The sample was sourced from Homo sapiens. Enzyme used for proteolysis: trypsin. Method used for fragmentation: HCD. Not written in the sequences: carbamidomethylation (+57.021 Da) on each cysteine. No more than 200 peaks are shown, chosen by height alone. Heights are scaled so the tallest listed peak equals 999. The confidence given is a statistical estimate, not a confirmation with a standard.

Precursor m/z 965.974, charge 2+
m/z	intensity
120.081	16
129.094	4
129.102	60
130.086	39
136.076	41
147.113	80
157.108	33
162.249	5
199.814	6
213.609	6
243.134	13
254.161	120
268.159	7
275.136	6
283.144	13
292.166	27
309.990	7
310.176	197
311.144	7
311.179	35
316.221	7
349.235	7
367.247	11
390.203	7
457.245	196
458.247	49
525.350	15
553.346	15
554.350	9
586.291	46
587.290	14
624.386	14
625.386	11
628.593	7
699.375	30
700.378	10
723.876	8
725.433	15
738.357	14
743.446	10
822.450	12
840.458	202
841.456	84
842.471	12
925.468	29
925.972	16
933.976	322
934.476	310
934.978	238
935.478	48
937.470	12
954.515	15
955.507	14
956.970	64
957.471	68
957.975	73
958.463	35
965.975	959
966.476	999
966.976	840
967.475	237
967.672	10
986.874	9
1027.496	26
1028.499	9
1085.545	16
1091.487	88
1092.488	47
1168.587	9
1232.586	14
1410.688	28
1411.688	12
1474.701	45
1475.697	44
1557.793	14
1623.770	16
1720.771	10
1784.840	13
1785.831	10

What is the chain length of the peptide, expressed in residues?
Residue count: 16.

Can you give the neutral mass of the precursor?
1929.933 Da, obtained as 2 × (m/z − 1.00728).

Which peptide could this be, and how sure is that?
RPLSVATDNMM[Oxidation]LEFYK [0.95]

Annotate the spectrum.
120.08 [imm(F)], 129.10 [y(1)-H2O], 130.09 [y(1)-NH3], 136.08 [imm(Y)], 147.11 [y(1)], 243.13 [internal LE], 254.16 [b(2)], 292.17 [y(2)-H2O], 310.18 [y(2)], 311.18 [y(2) 13C], 349.24 [b(3)-H2O], 367.25 [b(3)], 390.20 [internal LEF], 457.25 [y(3)], 458.25 [y(3) 13C], 525.35 [a(5)], 553.35 [b(5)], 554.35 [b(5) 13C], 586.29 [y(4)], 587.29 [y(4) 13C], 624.39 [b(6)], 625.39 [b(6) 13C], 699.38 [y(5)], 700.38 [y(5) 13C], 725.43 [b(7)], 822.45 [b(8)-H2O], 840.46 [b(8)], 841.46 [b(8) 13C], 933.98 [precursor-CH4SO^2], 934.48 [precursor-CH4SO^2 13C], 934.98 [precursor-CH4SO^2 13C2], 935.48 [precursor-CH4SO^2 13C3], 937.47 [b(9)-NH3], 954.52 [b(9)], 956.97 [precursor-H2O^2], 957.47 [precursor-H2O^2 13C], 957.98 [precursor-H2O^2 13C2], 965.98 [precursor^2], 966.48 [precursor^2 13C], 966.98 [precursor^2 13C2], 967.48 [precursor^2 13C3], 1027.50 [y(8)-CH4SO], 1028.50 [y(8)-CH4SO 13C], 1085.55 [b(10)], 1091.49 [y(8)], 1092.49 [y(8) 13C], 1168.59 [b(11)-CH4SO], 1232.59 [b(11)], 1474.70 [b(13)], 1475.70 [b(13) 13C], 1784.84 [b(15)], 1785.83 [b(15) 13C]

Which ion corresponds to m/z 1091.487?
That's y(8) at m/z 1091.487, in other words the last 8 residues (NMMLEFYK), charge 1+.